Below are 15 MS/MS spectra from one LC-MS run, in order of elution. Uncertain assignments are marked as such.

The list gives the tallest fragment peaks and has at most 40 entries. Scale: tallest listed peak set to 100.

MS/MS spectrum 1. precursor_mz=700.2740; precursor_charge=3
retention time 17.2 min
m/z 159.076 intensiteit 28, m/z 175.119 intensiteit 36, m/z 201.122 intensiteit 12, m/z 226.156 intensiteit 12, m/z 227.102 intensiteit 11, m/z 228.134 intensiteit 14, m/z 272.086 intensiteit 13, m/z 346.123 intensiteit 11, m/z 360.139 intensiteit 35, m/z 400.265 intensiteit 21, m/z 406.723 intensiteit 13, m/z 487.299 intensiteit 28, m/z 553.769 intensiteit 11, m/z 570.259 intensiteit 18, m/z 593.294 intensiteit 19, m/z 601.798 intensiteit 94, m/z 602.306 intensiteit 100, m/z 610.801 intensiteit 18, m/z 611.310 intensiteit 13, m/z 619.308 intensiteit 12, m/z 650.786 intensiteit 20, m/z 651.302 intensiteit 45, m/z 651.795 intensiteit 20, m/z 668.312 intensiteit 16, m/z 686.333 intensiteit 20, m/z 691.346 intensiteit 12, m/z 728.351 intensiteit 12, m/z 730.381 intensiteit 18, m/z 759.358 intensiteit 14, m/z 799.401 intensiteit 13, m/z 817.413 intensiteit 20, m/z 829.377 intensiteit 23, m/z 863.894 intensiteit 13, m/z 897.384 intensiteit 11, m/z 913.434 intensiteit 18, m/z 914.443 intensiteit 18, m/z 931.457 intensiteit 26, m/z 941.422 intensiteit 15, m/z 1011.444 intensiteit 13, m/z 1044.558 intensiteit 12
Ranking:
  SASS[Phospho]DTS[Phospho]EELNSQDSPKR via the M+1 peak	35%
  SAS[Phospho]SDTS[Phospho]EELNSQDSPKR via the M+1 peak	30%
  SASSDT[Phospho]S[Phospho]EELNSQDSPKR via the M+1 peak	10%
  SAS[Phospho]S[Phospho]DTSEELNSQDSPKR via the M+1 peak	5%
  anything else	20%
The peaks do not settle the modification site.
Assignments (first sequence):
175.119	y1
159.076	b2
487.299	y4
931.457	y8
400.265	y3
686.333	y12-98^2+
817.413	y7
730.381	y6
799.401	y7-18

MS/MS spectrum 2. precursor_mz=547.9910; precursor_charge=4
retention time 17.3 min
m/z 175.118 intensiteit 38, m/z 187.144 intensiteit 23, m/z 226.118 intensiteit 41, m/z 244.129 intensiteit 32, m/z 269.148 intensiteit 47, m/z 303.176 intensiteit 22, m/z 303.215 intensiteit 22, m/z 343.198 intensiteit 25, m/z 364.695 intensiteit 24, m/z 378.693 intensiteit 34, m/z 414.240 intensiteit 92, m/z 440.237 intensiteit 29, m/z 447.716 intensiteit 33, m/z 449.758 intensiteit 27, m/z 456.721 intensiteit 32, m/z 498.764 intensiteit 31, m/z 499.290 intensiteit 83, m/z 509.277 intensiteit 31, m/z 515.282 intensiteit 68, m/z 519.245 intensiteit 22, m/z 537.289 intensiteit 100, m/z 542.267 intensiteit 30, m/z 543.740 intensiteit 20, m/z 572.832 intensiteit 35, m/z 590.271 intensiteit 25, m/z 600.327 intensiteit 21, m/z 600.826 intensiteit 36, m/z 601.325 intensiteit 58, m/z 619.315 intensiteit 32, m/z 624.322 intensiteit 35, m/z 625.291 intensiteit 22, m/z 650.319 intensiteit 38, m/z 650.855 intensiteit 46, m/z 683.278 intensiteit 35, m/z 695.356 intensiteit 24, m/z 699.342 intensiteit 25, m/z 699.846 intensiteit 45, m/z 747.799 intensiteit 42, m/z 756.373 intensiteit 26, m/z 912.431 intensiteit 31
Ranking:
  FRVSEHSS[Phospho]PEEEASPHQR	75%
  FRVSEHS[Phospho]SPEEEASPHQR	20%
The peaks do not settle the modification site.
Assignments (first sequence):
537.289	y4
269.148	y4^2+
747.799	b12^2+
175.118	y1
683.278	b11^2+
624.322	y5
378.693	b6^2+
456.721	b8-98^2+
619.315	b5
912.431	b8-98
440.237	y3
756.373	b6
590.271	y10^2+
695.356	y6
303.176	y2
543.740	precursor-17^4+

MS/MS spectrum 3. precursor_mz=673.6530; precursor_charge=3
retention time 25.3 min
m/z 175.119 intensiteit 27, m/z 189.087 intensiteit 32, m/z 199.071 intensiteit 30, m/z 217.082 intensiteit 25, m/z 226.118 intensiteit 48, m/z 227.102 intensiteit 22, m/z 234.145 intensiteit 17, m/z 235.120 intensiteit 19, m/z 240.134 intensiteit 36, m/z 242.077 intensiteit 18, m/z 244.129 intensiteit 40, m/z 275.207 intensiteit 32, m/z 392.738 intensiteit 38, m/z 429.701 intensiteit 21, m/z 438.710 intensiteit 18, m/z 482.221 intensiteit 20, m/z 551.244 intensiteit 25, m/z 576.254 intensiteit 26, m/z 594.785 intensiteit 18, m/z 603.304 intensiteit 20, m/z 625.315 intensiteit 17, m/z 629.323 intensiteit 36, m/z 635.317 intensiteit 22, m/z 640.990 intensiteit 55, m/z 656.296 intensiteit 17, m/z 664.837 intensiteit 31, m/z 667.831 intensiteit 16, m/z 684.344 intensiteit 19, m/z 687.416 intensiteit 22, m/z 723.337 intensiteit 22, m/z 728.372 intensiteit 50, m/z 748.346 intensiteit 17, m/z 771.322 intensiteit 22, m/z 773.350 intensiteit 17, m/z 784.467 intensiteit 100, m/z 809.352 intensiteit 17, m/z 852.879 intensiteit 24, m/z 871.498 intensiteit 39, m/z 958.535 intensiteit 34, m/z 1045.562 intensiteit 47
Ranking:
  S[Phospho]PGRGSHSQSSSPGALTLGR	70%
  SPGRGS[Phospho]HSQSSSPGALTLGR	15%
  anything else	15%
The peaks do not settle the modification site.
Assignments (first sequence):
784.467	y8
640.990	precursor-98^3+
226.118	internal PGA
1045.562	y11
871.498	y9
392.738	y8^2+
958.535	y10
175.119	y1
687.416	y7
482.221	b10-98^2+
438.710	b9-98^2+
748.346	b8-98

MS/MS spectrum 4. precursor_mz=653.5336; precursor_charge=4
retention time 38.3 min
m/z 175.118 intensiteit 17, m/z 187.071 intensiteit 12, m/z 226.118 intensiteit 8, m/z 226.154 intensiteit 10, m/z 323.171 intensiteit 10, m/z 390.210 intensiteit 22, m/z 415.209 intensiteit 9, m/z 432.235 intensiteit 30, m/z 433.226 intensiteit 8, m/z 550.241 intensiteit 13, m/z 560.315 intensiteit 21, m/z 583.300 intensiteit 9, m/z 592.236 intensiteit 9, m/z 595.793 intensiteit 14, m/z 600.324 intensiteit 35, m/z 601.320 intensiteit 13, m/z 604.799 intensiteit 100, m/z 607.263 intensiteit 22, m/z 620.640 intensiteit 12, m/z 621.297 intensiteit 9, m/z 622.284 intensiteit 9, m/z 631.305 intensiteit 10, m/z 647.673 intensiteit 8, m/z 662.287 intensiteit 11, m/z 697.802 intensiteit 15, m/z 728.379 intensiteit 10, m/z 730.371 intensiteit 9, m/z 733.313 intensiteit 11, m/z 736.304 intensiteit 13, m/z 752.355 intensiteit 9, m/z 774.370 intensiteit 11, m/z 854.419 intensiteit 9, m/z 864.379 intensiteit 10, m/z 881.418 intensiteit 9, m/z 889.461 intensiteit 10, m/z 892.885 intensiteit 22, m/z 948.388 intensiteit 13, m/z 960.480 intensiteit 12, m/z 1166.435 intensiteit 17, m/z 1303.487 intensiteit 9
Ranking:
  QRFPAQGS[Phospho]IEIHEDGEEGC[Carbamidomethyl]SQR via the M+1 peak	99%
Assignments:
600.324	b5
432.235	b3
390.210	y3
607.263	y5
892.885	y16-98^2+
1166.435	y10
175.118	y1
550.241	y4
736.304	y6
187.071	internal GE
728.379	b6
864.379	b15-18^2+
1303.487	y11
415.209	b3-17
583.300	b5-17
854.419	b8-98

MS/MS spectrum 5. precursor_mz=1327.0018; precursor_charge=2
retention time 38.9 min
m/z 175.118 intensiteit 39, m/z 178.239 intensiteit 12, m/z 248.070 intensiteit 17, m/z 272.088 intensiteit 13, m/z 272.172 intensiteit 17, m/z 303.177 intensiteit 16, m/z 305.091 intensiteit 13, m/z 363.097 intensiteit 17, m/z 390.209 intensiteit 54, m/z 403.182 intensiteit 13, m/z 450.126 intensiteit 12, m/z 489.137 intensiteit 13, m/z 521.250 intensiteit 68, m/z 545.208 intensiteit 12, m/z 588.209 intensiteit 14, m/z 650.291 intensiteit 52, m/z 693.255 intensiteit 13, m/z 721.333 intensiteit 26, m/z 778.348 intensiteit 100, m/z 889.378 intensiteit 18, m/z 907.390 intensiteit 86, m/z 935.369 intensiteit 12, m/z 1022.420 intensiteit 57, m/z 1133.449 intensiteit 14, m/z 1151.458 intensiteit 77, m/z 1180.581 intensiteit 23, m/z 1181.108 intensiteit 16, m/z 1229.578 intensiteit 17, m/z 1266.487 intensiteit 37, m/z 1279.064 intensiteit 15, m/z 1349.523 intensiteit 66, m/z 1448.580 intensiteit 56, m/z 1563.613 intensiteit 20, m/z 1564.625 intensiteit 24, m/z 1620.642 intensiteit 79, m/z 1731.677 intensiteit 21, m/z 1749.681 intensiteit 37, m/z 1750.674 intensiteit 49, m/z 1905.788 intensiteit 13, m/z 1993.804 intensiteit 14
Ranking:
  LSSNC[Carbamidomethyl]SGVEGDVT[Phospho]DEDEGAEMSQR via the M+1 peak	99%
Assignments:
778.348	y7
907.390	y8
1620.642	y15-98
1151.458	y10
521.250	y4
1349.523	y12-98
1022.420	y9
1448.580	y13-98
390.209	y3
650.291	y5
1750.674	y16-98 13C
175.118	y1
1266.487	y11
1749.681	y16-98
721.333	y6
1564.625	y14-98 13C
1563.613	y14-98
889.378	y8-18
248.070	internal C[Carbamidomethyl]S
303.177	y2
1133.449	y10-18
1905.788	y18-98
305.091	internal C[Carbamidomethyl]SG

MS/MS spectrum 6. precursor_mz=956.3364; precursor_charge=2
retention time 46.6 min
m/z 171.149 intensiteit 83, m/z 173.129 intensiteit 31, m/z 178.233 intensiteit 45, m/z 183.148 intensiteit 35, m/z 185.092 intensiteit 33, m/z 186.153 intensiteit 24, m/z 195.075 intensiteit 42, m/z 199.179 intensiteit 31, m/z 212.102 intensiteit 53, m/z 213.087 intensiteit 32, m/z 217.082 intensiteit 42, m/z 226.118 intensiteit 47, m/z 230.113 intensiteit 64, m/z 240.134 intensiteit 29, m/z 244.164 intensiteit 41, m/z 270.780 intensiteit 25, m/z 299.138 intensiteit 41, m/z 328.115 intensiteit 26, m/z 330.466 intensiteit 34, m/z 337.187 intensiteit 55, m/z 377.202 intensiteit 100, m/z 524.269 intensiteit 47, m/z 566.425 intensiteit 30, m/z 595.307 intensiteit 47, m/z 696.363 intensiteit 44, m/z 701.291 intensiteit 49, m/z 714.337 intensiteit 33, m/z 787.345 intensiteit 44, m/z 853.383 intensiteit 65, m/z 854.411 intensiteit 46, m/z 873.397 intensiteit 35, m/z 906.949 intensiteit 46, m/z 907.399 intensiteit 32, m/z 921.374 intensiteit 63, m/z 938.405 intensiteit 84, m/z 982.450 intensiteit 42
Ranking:
  VVS[Phospho]S[Phospho]T[Phospho]SEEEEAFTEK	30%
  VVS[Phospho]S[Phospho]TS[Phospho]EEEEAFTEK	25%
  VVSS[Phospho]T[Phospho]S[Phospho]EEEEAFTEK	20%
  VVS[Phospho]ST[Phospho]S[Phospho]EEEEAFTEK	10%
  anything else	15%
The peaks do not settle the modification site.
Assignments (first sequence):
377.202	y3
171.149	a2
853.383	y7
524.269	y4
595.307	y5

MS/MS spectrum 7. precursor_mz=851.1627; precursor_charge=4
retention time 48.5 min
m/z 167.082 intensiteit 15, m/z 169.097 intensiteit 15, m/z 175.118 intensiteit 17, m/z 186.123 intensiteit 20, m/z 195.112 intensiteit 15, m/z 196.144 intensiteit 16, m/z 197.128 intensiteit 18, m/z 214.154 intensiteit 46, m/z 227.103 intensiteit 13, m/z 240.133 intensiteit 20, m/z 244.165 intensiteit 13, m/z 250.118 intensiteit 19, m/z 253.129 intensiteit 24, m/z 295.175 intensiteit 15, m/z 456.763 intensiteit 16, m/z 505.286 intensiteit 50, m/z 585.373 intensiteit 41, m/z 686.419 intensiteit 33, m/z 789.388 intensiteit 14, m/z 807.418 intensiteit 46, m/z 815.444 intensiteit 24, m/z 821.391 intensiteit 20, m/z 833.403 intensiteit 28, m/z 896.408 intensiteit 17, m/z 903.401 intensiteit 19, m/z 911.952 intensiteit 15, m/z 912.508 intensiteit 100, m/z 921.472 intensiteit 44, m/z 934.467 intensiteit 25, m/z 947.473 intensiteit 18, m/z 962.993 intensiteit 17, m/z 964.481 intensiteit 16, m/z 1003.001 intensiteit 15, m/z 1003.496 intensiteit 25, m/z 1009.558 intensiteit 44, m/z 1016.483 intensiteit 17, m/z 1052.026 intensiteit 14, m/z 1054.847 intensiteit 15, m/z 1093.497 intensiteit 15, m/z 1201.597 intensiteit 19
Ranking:
  VPS[Phospho]PKQDAIGKPPPSSTSAGNQS[Phospho]PPETPVLTR via the M+1 peak	50%
  VPS[Phospho]PKQDAIGKPPPSSTS[Phospho]AGNQSPPETPVLTR via the M+1 peak	10%
  VPS[Phospho]PKQDAIGKPPPSS[Phospho]TSAGNQSPPETPVLTR via the M+1 peak	10%
  VPS[Phospho]PKQDAIGKPPPS[Phospho]STSAGNQSPPETPVLTR via the M+1 peak	10%
  anything else	20%
The peaks do not settle the modification site.
Assignments (first sequence):
912.508	y8
505.286	y9^2+
1009.558	y9
585.373	y5
686.419	y6
833.403	y24^3+
1003.496	y20-98^2+ 13C
186.123	y3-18^2+
903.401	b8
1201.597	b11
197.128	b2
1016.483	b9
175.118	y1
456.763	y8^2+
195.112	internal PP
1003.001	y20-98^2+
227.103	internal PE

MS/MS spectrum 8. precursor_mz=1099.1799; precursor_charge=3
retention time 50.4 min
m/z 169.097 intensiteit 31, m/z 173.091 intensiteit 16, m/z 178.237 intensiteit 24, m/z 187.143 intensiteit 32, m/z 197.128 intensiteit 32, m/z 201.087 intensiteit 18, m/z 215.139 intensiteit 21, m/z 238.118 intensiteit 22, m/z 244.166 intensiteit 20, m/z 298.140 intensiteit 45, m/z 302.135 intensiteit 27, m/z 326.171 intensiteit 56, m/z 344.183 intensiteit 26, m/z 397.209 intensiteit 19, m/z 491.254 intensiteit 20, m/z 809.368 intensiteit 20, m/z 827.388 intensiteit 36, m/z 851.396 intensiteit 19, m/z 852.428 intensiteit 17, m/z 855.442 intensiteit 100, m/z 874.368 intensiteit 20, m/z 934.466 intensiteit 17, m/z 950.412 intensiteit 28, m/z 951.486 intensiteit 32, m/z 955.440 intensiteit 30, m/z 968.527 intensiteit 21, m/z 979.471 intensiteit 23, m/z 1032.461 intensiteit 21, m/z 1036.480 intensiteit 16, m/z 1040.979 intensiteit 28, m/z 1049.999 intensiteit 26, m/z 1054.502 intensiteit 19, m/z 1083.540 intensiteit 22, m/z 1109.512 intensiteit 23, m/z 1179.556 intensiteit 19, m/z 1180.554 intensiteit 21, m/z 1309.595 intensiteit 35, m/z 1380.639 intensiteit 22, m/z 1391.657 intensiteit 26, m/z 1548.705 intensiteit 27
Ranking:
  LTEAPSC[Carbamidomethyl]SVSISHVGPIADSS[Phospho]PAASSSKSQEK via the M+1 peak	20%
  LTEAPSC[Carbamidomethyl]SVSISHVGPIADS[Phospho]SPAASSSKSQEK via the M+1 peak	10%
  anything else	70%
The peaks do not settle the modification site.
Assignments (first sequence):
326.171	b3-18
298.140	internal EAP
197.128	b2-18
187.143	a2
951.486	y9
302.135	internal TEA
344.183	b3
1391.657	y28-98^2+
1032.461	b10
215.139	b2
491.254	y4
397.209	y7^2+
934.466	y9-17

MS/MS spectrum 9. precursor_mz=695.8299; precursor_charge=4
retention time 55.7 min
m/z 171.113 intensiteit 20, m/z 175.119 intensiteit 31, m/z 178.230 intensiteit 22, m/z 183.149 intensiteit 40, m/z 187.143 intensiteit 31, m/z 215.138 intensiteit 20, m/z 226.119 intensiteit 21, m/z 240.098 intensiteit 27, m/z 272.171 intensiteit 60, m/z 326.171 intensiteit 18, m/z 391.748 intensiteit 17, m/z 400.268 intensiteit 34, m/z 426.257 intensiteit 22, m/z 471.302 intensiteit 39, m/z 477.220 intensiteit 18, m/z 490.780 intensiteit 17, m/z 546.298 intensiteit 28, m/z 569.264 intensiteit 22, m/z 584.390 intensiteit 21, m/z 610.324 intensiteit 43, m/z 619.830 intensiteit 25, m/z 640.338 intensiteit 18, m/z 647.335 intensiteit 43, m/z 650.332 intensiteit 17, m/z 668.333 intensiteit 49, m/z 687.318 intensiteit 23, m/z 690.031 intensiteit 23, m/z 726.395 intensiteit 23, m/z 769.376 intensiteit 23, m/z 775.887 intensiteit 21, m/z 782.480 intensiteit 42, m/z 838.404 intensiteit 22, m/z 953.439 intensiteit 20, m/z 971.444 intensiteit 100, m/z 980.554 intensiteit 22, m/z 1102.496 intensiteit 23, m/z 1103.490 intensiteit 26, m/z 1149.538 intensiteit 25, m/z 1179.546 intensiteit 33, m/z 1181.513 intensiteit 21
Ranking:
  SGISHSVTSDMQTIEQES[Phospho]PTLAKPR via the M+1 peak	99%
Assignments:
971.444	b10
272.171	y2
668.333	b7
782.480	y7
471.302	y4
400.268	y3
187.143	internal TI-28
175.119	y1
1103.490	b11 13C
1149.538	y20^2+
726.395	y13-98^2+
1102.496	b11
769.376	b8
838.404	b9-18
426.257	y8-98^2+
569.264	b6
980.554	y9-98
1181.513	b22-18^2+
584.390	y5
215.138	internal TI
953.439	b10-18
171.113	internal GI
477.220	b10-18^2+
640.338	a7
490.780	y9-98^2+
391.748	y7^2+
650.332	b7-18

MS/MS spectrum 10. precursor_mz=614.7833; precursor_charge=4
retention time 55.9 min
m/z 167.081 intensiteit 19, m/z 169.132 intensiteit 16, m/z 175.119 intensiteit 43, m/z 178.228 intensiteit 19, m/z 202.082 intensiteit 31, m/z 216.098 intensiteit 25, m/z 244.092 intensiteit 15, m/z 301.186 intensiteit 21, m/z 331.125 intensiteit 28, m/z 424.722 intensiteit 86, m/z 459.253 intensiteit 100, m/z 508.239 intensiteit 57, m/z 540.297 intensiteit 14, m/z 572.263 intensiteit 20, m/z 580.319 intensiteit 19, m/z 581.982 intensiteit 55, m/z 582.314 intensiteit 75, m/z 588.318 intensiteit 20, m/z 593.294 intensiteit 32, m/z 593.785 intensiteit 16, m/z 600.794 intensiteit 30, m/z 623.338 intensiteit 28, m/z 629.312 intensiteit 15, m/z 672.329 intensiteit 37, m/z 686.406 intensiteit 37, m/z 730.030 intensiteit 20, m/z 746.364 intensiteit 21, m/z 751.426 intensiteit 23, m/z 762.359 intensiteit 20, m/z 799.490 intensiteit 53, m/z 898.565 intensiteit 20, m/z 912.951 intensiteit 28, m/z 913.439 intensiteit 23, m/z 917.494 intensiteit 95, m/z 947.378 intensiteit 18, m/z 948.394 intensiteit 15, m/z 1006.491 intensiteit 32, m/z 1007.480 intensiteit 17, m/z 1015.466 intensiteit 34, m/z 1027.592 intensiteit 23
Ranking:
  QSSTFGGADGGFSAGIPS[Phospho]PDKVHR via the M+1 peak	90%
Assignments:
459.253	y8-98^2+
917.494	y8-98
508.239	y8^2+
175.119	y1
672.329	y12^2+
1015.466	y8
593.294	y10^2+
623.338	y12-98^2+
216.098	b2
751.426	y6
947.378	b11-18
244.092	internal GAD

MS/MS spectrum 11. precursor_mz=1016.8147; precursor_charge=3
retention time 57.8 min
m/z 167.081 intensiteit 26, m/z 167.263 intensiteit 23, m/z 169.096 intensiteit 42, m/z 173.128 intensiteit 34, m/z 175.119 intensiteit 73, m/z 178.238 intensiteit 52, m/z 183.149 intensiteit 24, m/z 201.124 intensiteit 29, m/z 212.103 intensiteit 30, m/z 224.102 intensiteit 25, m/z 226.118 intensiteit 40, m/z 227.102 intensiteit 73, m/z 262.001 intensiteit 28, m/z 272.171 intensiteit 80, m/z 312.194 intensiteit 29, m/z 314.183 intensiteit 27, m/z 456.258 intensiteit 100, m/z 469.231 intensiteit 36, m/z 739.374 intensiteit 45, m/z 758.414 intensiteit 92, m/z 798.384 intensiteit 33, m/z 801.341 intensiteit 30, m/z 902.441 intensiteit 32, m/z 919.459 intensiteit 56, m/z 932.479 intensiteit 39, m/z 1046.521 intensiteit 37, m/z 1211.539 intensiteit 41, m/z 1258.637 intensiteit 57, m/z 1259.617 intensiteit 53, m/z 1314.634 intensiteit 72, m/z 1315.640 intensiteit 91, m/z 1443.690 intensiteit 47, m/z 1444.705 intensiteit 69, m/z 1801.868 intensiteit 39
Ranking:
  S[Phospho]PGSNSKVPEIEVTVEGPNNSSPQTSAVR via the M+1 peak	80%
  anything else	20%
Assignments:
758.414	y7
1315.640	y13 13C
175.119	y1
1314.634	y13
1444.705	y14 13C
1443.690	y14
739.374	b8-98
932.479	y9
1046.521	y10
469.231	internal PEIE
167.081	b2-98
224.102	b3-98

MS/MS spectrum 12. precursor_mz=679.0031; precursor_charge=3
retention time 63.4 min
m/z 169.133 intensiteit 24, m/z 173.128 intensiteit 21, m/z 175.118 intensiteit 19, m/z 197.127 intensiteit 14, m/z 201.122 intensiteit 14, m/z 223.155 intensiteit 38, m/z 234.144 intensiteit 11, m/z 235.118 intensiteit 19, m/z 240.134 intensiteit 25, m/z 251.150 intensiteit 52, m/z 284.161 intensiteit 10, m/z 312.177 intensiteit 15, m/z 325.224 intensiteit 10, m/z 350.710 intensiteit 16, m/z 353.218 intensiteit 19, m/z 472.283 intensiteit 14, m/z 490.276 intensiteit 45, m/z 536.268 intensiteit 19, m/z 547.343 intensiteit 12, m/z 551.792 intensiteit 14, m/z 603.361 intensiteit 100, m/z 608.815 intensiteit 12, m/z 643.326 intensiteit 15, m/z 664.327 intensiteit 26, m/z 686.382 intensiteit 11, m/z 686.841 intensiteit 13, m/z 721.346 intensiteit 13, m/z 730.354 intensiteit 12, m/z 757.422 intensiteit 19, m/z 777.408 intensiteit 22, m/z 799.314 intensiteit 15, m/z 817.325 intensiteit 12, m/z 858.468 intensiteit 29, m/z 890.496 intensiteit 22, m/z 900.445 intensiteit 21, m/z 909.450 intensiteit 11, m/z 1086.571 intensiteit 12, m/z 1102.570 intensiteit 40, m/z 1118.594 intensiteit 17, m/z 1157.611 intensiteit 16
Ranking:
  HPSLAS[Phospho]SGVN[Deamidated]GGTQLSILSK via the M+1 peak	45%
  anything else	55%
Assignments:
900.445	y18^2+
235.118	b2
1118.594	y11
799.314	b8-18
547.343	y5
817.325	b8
234.144	y2

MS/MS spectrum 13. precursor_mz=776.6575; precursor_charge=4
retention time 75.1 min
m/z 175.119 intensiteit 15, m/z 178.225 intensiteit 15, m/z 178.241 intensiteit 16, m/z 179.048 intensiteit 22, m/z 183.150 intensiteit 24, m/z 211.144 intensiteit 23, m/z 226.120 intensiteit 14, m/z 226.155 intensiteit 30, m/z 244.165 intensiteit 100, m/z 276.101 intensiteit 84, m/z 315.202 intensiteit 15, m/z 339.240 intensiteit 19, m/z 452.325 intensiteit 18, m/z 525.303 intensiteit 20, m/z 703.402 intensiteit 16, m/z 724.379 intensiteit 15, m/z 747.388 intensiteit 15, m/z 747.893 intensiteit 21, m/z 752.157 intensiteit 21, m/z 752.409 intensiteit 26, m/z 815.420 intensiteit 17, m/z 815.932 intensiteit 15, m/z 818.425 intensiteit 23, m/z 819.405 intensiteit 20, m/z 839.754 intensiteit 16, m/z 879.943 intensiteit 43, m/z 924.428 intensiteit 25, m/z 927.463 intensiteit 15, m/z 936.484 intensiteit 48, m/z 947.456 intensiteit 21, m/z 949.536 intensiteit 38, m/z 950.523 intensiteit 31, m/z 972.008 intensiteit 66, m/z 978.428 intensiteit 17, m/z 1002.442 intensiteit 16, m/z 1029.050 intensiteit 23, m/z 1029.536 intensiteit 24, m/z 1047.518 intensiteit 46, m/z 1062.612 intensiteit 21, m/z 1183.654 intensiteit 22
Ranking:
  KPLLLS[Phospho]ADELALETRPAEKEDTSSLAPK via the M+1 peak	90%
Assignments:
244.165	y2
972.008	y18^2+
936.484	y17^2+
1047.518	b9
879.943	y16^2+
949.536	b9-98
226.155	b2
183.150	internal PL-28
211.144	internal PL
818.425	y8
947.456	y9
1062.612	b10-98
339.240	b3
452.325	b4
815.420	y15^2+
703.402	y7
315.202	y3

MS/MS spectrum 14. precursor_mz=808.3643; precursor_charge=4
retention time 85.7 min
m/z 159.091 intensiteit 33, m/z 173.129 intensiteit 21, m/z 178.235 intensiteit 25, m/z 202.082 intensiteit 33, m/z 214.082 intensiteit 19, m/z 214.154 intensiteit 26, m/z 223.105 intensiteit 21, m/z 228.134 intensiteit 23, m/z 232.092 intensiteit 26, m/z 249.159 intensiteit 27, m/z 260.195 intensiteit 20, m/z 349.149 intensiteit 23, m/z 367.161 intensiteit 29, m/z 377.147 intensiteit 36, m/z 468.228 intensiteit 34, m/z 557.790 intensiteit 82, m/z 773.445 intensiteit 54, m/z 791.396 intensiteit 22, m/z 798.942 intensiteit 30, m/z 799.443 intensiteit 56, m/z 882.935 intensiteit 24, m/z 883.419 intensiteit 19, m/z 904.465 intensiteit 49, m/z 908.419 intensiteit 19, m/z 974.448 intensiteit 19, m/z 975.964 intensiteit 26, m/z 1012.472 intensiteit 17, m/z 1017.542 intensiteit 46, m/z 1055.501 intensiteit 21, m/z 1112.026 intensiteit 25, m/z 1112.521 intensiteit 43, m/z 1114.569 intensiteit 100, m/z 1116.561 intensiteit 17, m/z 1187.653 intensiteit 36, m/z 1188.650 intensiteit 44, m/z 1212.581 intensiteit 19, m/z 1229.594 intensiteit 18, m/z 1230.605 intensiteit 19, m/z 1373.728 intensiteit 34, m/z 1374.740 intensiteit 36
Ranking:
  SGSYLNSSINSAWS[Phospho]EHSLDPEDIRDELK via the M+1 peak	55%
  SGSYLNSSINSAWSEHS[Phospho]LDPEDIRDELK via the M+1 peak	20%
  SGSYLNSSINS[Phospho]AWSEHSLDPEDIRDELK via the M+1 peak	5%
  anything else	20%
The peaks do not settle the modification site.
Assignments (first sequence):
1114.569	y9
557.790	y9^2+
773.445	y6
1112.521	y19-98^2+ 13C
377.147	b4-18
159.091	immonium W
975.964	y16-98^2+
232.092	b3
1112.026	y19-98^2+
260.195	y2
1212.581	y10-17
214.082	b3-18
1230.605	y10 13C
1229.594	y10

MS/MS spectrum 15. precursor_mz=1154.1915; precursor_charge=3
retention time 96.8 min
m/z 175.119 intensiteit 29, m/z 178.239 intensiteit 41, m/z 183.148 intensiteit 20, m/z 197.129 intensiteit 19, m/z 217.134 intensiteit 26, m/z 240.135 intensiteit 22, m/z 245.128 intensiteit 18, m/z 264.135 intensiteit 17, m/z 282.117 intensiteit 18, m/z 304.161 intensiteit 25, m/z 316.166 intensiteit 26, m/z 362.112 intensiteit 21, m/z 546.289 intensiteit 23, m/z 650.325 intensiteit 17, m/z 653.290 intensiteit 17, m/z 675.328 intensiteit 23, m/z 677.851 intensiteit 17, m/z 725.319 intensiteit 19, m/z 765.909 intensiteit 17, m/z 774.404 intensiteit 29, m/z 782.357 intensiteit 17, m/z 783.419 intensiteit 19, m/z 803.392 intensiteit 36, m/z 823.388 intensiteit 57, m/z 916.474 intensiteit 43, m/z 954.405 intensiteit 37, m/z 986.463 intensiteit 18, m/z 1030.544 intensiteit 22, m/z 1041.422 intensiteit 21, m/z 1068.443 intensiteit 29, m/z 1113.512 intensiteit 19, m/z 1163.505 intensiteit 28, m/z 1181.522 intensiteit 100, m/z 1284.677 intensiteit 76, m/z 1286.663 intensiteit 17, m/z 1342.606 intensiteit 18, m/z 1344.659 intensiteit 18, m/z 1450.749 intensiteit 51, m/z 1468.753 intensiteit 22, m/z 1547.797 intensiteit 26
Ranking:
  SGHLGSGEGGN[Deamidated]GGLPFAAC[Carbamidomethyl]S[Phospho]PPSPSALIQELEER via the M+1 peak	90%
Assignments:
1181.522	b14
1284.677	y11
1450.749	y13-18
916.474	y7
954.405	b11
803.392	y6
175.119	y1
774.404	y14-18^2+
1068.443	b13
1163.505	b14-18
1547.797	y14-18
217.134	internal PF-28
316.166	internal PFA
304.161	y2
675.328	y5
546.289	y4
1468.753	y13
362.112	internal S[Phospho]PP
783.419	y14^2+
725.319	b8
245.128	internal PF
282.117	b3
677.851	y12-17^2+
782.357	b9

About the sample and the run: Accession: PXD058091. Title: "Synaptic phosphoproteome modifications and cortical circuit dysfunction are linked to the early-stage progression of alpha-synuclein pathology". Sample source (organism): Mus musculus. The sample: strain: C57; material: sensorimotor cortex homogenate; treatment: alpha-synuclein preformed fibrils; time: 3 months post-injection; extract: phosphopeptide enrichment (PolyMAC). Enzyme: trypsin. Acquired on Orbitrap Fusion Lumos with HCD.